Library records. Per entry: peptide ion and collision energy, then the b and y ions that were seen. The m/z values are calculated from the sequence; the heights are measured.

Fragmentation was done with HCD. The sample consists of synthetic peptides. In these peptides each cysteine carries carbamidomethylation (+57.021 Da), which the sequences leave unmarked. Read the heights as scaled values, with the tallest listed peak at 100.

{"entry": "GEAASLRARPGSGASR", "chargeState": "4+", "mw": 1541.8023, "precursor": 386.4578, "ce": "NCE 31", "mass_to_charge": [175.119,187.071,316.162,376.551,390.210,405.562,429.241,429.731,452.920,477.242,495.934,534.263,631.316], "abundance": [4,10,1,2,3,8,26,4,100,2,3,2,7], "label": ["y(1)","b(2)","y(7)++","y(11)+++","y(4)","y(12)+++","y(13)+++","y(9)++","y(14)+++","y(5)","y(15)+++","y(6)","y(7)"]}

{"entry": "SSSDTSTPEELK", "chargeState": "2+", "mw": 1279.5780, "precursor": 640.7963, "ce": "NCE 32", "mass_to_charge": [147.113,175.071,260.197,262.103,377.130,389.239,478.178,518.282,615.335,666.258,716.383,803.415,904.462,1019.489,1106.521,1193.553], "abundance": [11,46,16,3,9,9,9,3,100,2,34,55,43,28,34,1], "label": ["y(1)","b(2)","y(2)","b(3)","b(4)","y(3)","b(5)","y(4)","y(5)","b(7)","y(6)","y(7)","y(8)","y(9)","y(10)","y(11)"]}

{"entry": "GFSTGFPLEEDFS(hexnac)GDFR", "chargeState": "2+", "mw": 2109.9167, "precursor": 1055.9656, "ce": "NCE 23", "mass_to_charge": [322.187,450.198,494.236,597.267,694.320,757.836,784.347,807.404,831.370,1046.443,1065.489,1175.485,1304.528,1417.612,1514.665,1718.754], "abundance": [22,5,5,60,3,15,3,8,3,12,5,11,9,3,100,5], "label": ["y(2)","b(5)","y(4)","b(6)","b(7)","y(11)++","y(5)","b(8)","y(12)++","y(7)","b(10)","y(8)","y(9)","y(10)","y(11)","y(13)"]}

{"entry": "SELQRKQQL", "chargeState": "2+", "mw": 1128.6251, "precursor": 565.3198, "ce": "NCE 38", "mass_to_charge": [132.102,217.082,260.160,330.166,336.711,371.714,388.219,400.741,435.743,457.283,458.225,499.773,516.314,521.804,614.326,672.415,742.421,800.474,870.479,913.558,998.538,1042.600], "abundance": [8,100,8,11,3,2,2,15,28,21,4,13,7,5,17,24,52,61,29,56,2,3], "label": ["y(1)","b(2)","y(2)","b(3)","y(5)++","b(6)++","y(3)","y(6)++","b(7)++","y(7)++","b(4)","b(8)++","y(4)","y(8)++","b(5)","y(5)","b(6)","y(6)","b(7)","y(7)","b(8)","y(8)"]}

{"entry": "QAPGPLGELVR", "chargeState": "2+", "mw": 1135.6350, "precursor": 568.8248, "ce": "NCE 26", "mass_to_charge": [175.119,200.103,387.271,392.240,420.751,469.277,504.795,516.314,573.336,783.472,840.494,937.547], "abundance": [1,9,1,8,1,100,3,1,8,5,5,33], "label": ["y(1)","b(2)","y(3)","y(7)++","y(8)++","y(9)++","y(10)++","y(4)","y(5)","y(7)","y(8)","y(9)"]}

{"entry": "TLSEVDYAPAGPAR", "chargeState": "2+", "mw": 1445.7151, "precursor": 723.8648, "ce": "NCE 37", "mass_to_charge": [175.119,215.139,302.171,343.209,400.230,431.214,471.267,568.320,639.357,802.421,917.448,1016.516,1145.559,1232.591], "abundance": [14,46,12,5,11,3,5,100,43,72,68,30,10,36], "label": ["y(1)","b(2)","b(3)","y(3)","y(4)","b(4)","y(5)","y(6)","y(7)","y(8)","y(9)","y(10)","y(11)","y(12)"]}

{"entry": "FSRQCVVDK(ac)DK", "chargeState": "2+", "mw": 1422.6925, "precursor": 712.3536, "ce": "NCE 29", "mass_to_charge": [147.113,262.140,391.209,432.245,519.267,547.272,595.303,638.819,639.301,646.341,679.298,745.409,778.366,877.435,905.440,992.462,1033.498,1162.567,1277.594], "abundance": [31,37,9,70,7,40,3,6,7,18,11,3,20,47,3,100,3,29,51], "label": ["y(1)","y(2)","b(3)","y(3)","b(4)","y(4)","y(9)++","y(10)++","b(10)++","y(5)","b(5)","y(6)","b(6)","b(7)","y(7)","b(8)","y(8)","b(9)","b(10)"]}